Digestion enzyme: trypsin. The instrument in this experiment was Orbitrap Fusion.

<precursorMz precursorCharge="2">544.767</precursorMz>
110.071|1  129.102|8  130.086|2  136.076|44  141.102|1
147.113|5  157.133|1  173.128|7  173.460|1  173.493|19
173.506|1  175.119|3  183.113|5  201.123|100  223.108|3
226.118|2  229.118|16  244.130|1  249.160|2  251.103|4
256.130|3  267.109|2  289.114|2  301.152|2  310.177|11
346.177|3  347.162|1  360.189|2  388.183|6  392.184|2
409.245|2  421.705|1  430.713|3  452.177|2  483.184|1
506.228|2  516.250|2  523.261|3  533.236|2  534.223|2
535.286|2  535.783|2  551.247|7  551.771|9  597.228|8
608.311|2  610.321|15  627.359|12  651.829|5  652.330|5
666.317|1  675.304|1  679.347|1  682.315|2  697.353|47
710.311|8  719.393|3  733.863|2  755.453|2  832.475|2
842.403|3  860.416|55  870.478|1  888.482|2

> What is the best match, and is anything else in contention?
DLYSSNVYK
Certainty: confident, 99%

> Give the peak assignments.
129.102 y1-H2O; 130.086 y1-NH3; 136.076 imm. Y; 147.113 y1; 201.123 a2; 223.108 int YS-CO; 229.118 b2; 251.103 int YS; 289.114 int SSN; 301.152 int SNV; 310.177 y2; 388.183 int SSNV; 392.184 b3; 409.245 y3; 421.705 y7-H2O++; 430.713 y7++; 452.177 int YSSN; 610.321 y5; 679.347 y6-H2O; 697.353 y6; 842.403 y7-H2O; 860.416 y7

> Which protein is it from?
Nebulin isoform 3 (A0A481BBQ7), residues 4669 to 4677 (shared; other genes: 83).

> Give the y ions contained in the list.
y1, y2, y3, y5, y6 and y7.

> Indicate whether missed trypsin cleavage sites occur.
No missed cleavages.